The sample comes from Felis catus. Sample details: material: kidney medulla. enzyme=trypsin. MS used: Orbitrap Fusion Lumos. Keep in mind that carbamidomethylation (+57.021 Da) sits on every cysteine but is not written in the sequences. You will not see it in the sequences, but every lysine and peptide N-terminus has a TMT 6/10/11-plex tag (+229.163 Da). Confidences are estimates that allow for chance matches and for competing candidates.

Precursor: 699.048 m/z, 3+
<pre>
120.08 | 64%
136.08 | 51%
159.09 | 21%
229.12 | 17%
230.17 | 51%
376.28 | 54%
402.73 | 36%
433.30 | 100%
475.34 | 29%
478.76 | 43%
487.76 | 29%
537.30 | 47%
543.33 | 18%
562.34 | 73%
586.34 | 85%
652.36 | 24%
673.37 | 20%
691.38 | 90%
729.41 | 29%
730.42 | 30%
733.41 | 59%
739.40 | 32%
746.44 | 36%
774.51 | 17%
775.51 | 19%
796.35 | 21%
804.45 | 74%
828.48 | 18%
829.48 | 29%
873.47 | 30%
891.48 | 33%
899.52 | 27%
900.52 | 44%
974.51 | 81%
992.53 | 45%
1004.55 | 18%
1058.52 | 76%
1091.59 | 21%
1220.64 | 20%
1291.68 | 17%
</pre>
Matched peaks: 120.08 = immonium F, 229.12 = int(VE), 230.17 = whole tag, 376.28 = y1+, 433.30 = y2+, 562.34 = y3+, 586.34 = b3+, 673.37 = y4-H2O+, 691.38 = y4+, 733.41 = b4+, 804.45 = b5+, 873.47 = b6-H2O+, 891.48 = b6+, 974.51 = b7-H2O+, 992.53 = b7+, 1004.55 = y7+, 1091.59 = b8+, 1220.64 = b9+, 1291.68 = b10+
Candidate sequences:
1) LQDFASTVEALEEGK | very strong, 99%
PTMs: only the fixed ones | Elemental formula: C87[13C]8H153N19[15N]2O31 | Explained intensity: 58% | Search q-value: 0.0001 | Source protein: Myosin heavy chain 11 (MYH11, A0ABI7XLU1) | Measured neutral mass: 2094.122 Da | Stretches of unproven order: L1-D3